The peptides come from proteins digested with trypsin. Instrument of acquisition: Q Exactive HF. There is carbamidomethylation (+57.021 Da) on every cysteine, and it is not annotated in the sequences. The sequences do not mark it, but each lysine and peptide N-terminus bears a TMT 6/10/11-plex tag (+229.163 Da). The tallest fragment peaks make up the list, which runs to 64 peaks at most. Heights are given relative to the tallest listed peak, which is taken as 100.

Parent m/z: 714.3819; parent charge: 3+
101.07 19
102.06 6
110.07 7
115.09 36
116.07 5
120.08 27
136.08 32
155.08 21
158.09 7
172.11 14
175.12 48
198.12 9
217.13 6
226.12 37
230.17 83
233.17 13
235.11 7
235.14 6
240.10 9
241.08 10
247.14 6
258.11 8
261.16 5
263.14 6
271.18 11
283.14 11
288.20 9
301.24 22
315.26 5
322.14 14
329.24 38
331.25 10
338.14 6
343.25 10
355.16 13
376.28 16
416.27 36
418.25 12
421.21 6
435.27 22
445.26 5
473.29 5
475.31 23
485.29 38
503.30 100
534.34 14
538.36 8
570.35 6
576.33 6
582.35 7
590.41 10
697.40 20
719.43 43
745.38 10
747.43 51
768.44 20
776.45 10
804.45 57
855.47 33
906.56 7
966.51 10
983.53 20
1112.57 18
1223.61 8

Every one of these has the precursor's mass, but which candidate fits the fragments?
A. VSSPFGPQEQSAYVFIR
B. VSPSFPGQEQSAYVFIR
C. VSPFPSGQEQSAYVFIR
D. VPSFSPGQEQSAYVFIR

VSSPFGPQEQSAYVFIR (A). Matching the b and y ions to the spectrum gives 14 for A, 12 for B, 11 for C and 11 for D.

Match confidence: 99%
Peak assignments: b3 503.30; cleaved tag 230.17; b6 804.45; b5 747.43; y1 175.12; a5 719.43; b1 329.24; b3-H2O 485.29; int PQ 226.12; b2 416.27; y7 855.47; immonium Y 136.08; immonium F 120.08; a3 475.31; y3 435.27; a1 301.24; int GP 155.08; y8 983.53; y5 697.40; y6 768.44; immonium Q 101.07; y9 1112.57; y4 534.34; int SAY 322.14; int FI-CO 233.17; int PQE 355.16; y3-NH3 418.25; int GPQ 283.14; y2-NH3 271.18; a6 776.45; y8-NH3 966.51; int QE-H2O 240.10; y2 288.20; int PQ-CO 198.12; int QE 258.11; y10-NH3 1223.61; b4-H2O 582.35; y1-NH3 158.09; int AY 235.11; int YV-CO 235.14; int YV 263.14; int VF 247.14; immonium E 102.06; int SAYV 421.21; int FI 261.16